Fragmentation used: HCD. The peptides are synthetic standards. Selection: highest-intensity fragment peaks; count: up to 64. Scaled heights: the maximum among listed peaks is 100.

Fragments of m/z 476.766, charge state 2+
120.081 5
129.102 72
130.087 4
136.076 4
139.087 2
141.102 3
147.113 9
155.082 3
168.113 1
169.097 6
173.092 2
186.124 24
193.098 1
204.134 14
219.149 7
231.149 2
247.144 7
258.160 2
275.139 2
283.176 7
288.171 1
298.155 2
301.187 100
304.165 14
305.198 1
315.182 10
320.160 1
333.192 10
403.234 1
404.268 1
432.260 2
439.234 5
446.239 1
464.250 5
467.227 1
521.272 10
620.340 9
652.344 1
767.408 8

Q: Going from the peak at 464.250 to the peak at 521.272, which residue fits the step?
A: The gap comes to 57.022. The residue that fits is glycine (G), residue mass 57.021.

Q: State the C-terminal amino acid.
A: Lysine (K).

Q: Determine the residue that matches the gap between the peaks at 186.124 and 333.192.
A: The separation is 147.068, consistent with phenylalanine (F) at residue mass 147.068.

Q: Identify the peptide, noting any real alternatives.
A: {"GKFVGYPGK": "99%"}

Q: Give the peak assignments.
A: 147.113 (y1 +K); 204.134 (y2 +G); 301.187 (y3 +P); 464.250 (y4 +Y); 521.272 (y5 +G); 620.340 (y6 +V); 767.408 (y7 +F); 186.124 (b2 +GK); 333.192 (b3 +F); 432.260 (b4 +V); 652.344 (b6 +GY); 129.102 (y1-H2O); 130.087 (y1-NH3); 283.176 (y3-H2O); 446.239 (y4-H2O); 168.113 (b2-H2O); 169.097 (b2-NH3); 315.182 (b3-H2O); 305.198 (a3); 404.268 (a4); 155.082 (internal-PG); 219.149 (internal-FV-CO); 247.144 (internal-FV); 304.165 (internal-FVG); 320.160 (internal-VGY); 467.227 (internal-FVGY); 120.081 (immonium F); 136.076 (immonium Y)

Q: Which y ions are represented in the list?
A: y1, y2, y3, y4, y5, y6 and y7.

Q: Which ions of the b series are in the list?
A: b2, b3, b4 and b6.

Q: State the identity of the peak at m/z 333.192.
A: For m/z 333.192, the assignment is b3: the first 3 residues (GKF), charge 1+.

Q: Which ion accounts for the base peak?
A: The ion at m/z 301.187 is y3, corresponding to the last 3 residues (PGK), charge 1+.